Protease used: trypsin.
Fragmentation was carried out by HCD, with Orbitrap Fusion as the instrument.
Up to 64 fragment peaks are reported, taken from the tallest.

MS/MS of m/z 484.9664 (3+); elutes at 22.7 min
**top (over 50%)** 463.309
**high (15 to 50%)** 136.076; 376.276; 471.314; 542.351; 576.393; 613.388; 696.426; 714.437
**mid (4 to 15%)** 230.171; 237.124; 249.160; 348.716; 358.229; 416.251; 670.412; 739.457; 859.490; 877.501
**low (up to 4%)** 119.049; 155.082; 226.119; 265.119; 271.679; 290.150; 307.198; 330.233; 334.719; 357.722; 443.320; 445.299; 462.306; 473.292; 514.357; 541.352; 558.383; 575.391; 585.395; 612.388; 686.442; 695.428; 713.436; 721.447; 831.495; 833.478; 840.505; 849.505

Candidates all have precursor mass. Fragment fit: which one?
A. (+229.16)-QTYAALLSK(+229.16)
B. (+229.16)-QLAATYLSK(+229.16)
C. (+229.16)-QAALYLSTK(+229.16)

Answer: B ((+229.16)-QLAATYLSK(+229.16)).

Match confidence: 99%
Explained peaks:
463.309 y2+
136.076 imm. Y
714.437 b5+
576.393 y3+
696.426 b5-H2O+
613.388 b4+
542.351 b3+
376.276 y1+
471.314 b2+
877.501 b6+
358.229 b1+
739.457 y4+
859.490 b6-H2O+
230.171 whole tag
237.124 internal TY-CO
558.383 y3-H2O+
849.505 a6+
686.442 a5+
445.299 y2-H2O+
585.395 a4+
514.357 a3+
840.505 y5+
443.320 a2+
265.119 internal TY
721.447 y4-H2O+
330.233 a1+